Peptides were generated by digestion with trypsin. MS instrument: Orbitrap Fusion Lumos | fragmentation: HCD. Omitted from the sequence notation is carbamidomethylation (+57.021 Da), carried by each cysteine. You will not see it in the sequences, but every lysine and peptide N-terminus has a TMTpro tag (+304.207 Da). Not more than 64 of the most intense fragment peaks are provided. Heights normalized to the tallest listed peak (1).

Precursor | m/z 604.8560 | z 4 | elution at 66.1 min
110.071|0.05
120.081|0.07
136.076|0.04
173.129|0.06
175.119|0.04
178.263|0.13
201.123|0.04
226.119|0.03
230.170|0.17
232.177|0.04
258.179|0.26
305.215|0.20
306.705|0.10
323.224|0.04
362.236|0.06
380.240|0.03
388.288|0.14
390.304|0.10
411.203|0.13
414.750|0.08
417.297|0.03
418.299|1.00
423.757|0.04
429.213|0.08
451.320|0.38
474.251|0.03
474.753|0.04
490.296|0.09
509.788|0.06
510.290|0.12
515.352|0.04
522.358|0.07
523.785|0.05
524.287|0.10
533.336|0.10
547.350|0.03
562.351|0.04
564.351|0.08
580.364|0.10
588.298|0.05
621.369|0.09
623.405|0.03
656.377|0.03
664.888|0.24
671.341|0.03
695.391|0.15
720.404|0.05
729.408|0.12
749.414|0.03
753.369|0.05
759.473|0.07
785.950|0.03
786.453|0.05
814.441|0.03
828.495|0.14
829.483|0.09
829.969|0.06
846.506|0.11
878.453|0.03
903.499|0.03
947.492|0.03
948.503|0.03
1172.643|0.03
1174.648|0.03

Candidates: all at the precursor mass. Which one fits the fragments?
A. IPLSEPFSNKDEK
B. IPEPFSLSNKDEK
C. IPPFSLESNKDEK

Select C (IPPFSLESNKDEK). Counting the matched b and y ions gives 8 for A, 9 for B and 12 for C.

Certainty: 99%
Interpreted peaks: 418.299 [b1] | 451.320 [y1] | 664.888 [y6^2+] | 305.215 [intact tag] | 695.391 [y3] | 828.495 [b5-H2O] | 729.408 [y7^2+] | 846.506 [b5] | 580.364 [y2] | 390.304 [a1] | 621.369 [y5^2+] | 564.351 [y4^2+] | 429.213 [internal PPFS] | 759.473 [b4] | 120.081 [immonium F] | 173.129 [internal SL-CO] | 720.404 [y7-H2O^2+] | 786.453 [y8^2+ isotope] | 201.123 [internal SL] | 562.351 [y2-H2O] | 515.352 [b2] | 656.377 [y6-NH3^2+] | 547.350 [internal NK] | 671.341 [internal PPFSLE] | 749.414 [internal SNKD] | 785.950 [y8^2+]